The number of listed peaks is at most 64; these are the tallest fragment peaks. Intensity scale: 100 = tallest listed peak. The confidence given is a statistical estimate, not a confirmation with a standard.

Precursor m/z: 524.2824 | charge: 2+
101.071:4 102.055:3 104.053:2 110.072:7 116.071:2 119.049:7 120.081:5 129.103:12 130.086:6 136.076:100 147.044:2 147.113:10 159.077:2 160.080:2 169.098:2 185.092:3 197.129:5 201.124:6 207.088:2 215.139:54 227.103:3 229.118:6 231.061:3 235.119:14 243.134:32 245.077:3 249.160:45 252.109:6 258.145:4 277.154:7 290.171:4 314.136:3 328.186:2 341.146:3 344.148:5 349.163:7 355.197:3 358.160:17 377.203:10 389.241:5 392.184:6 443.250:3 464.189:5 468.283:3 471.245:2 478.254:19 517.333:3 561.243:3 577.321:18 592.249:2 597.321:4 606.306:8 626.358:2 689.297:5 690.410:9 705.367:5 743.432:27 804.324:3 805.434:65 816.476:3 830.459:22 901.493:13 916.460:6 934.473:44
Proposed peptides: {"IEDIVTSE[+14.0157]K": "90%"}
Precursor mass error: +0.7 ppm
Intensity explained: 47%
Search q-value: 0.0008
From protein: Citrate synthase 2 (citZ, P39120)
Assignments: {"y1": 147.113, "y2": 290.171, "y3": 377.203, "y4": 478.254, "y5": 577.321, "y6": 690.410, "y7": 805.434, "y8": 934.473, "b2": 243.134, "b3": 358.160, "b4": 471.245, "y1-18": 129.103, "y1-17": 130.086, "y8-18": 916.460, "a2": 215.139, "a4": 443.250, "internal VT": 201.124, "internal DI": 229.118, "internal ED": 245.077, "internal DIV": 328.186, "immonium E": 102.055}

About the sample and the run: Sample from Bacillus subtilis subsp. subtilis str. 168. The study maps protein–protein interactions in Bacillus subtilis by combining in-cell crosslinking MS, co-fractionation MS and AlphaFold-Multimer structure prediction. In this co-fractionation dataset, lysates of cells crosslinked in vivo with DSSO and of untreated cells (three replicates each) were separated by size exclusion chromatography and fractions analysed by label-free LC-MS/MS to compare co-elution profiles. Conditions of this sample: strain: 168. Protein digestion was performed with trypsin. Data acquired on Q Exactive.